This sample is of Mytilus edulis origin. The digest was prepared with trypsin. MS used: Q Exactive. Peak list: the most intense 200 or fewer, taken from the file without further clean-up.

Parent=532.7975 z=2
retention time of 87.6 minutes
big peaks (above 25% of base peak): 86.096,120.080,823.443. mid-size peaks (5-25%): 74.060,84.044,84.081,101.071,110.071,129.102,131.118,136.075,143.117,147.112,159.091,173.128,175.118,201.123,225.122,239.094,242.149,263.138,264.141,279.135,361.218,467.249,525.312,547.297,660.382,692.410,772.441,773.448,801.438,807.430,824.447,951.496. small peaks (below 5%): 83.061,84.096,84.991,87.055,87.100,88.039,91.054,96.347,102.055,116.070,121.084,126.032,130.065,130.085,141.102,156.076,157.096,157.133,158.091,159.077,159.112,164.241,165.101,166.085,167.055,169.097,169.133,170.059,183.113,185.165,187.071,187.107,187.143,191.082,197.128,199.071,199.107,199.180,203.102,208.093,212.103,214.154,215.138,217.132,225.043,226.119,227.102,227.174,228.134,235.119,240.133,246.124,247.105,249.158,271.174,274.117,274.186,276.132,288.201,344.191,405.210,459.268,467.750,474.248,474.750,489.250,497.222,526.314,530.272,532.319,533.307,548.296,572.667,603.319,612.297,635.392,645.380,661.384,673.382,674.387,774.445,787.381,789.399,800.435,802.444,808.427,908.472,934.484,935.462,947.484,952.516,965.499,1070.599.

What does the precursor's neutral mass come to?
1063.580 Da, where the mass equals 2 times (m/z − 1.00728).

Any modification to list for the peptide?
None to report.

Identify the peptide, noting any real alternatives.
IQYIWSVR
Conf.: 99%

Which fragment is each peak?
- 84.04: imm. Q-NH3
- 86.10: imm. L/I
- 87.10: imm. L/I+i
- 101.07: imm. Q
- 136.08: imm. Y
- 158.09: y1-NH3
- 159.09: imm. W
- 159.11: internal SV-CO
- 169.10: internal SV-H2O
- 175.12: y1
- 187.11: internal SV
- 214.15: a2
- 225.12: b2-NH3
- 242.15: b2
- 246.12: internal WS-CO
- 274.12: internal WS
- 274.19: y2
- 344.19: y3-NH3
- 361.22: y3
- 405.21: b3
- 467.25: y7-H2O(2+)
- 467.75: y7-H2O(2+)+i
- 530.27: y4-NH3
- 547.30: y4
- 548.30: y4+i
- 660.38: y5
- 661.38: y5+i
- 823.44: y6
- 824.45: y6+i
- 951.50: y7

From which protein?
D-2-hydroxyglutarate dehydrogenase, mitochondrial (MEDL_62407, A0A8S3V789), residues 370 to 377.

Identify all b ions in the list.
b2 and b3.